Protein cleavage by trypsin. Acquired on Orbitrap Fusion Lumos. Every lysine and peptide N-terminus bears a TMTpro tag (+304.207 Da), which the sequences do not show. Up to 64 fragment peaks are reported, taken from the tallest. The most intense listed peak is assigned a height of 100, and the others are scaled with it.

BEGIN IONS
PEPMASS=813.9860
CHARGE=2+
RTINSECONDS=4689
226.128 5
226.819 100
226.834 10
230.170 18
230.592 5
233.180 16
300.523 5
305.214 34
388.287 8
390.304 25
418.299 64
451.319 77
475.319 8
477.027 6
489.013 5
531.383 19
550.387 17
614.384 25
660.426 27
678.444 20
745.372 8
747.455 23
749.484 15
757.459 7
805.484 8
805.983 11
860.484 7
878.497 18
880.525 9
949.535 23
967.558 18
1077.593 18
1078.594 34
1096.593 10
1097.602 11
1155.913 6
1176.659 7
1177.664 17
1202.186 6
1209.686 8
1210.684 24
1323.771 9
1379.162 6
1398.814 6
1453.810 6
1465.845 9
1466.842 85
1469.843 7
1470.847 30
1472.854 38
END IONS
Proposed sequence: ILESMAQVK (confidence 0.90)
Modified residues: only the fixed ones | Molecular formula: C60[13C]14H129N13[15N]4O20S | Error: -6.0 ppm | Matched intensity: 51% | Cleavages seen: 8 of 8 | Neutral mass: 1625.957 Da | Order not fixed by the main ion series: none
Fragment assignments: 451.319 is y1+, 418.299 is b1+, 305.214 is cleaved tag, 1078.594 is y7-H2O+, 660.426 is b3+, 390.304 is a1+, 949.535 is b6+, 747.455 is b4+, 678.444 is y3+, 531.383 is b2+, 1077.593 is b7+, 878.497 is b5+, 967.558 is y6+, 550.387 is y2+, 749.484 is y4+, 805.983 is parent-NH3++ iso1, 1097.602 is y7+ iso1, 1096.593 is y7+, 880.525 is y5+, 805.484 is parent-NH3++, 1209.686 is y8+, 860.484 is b5-H2O+, 1176.659 is b8+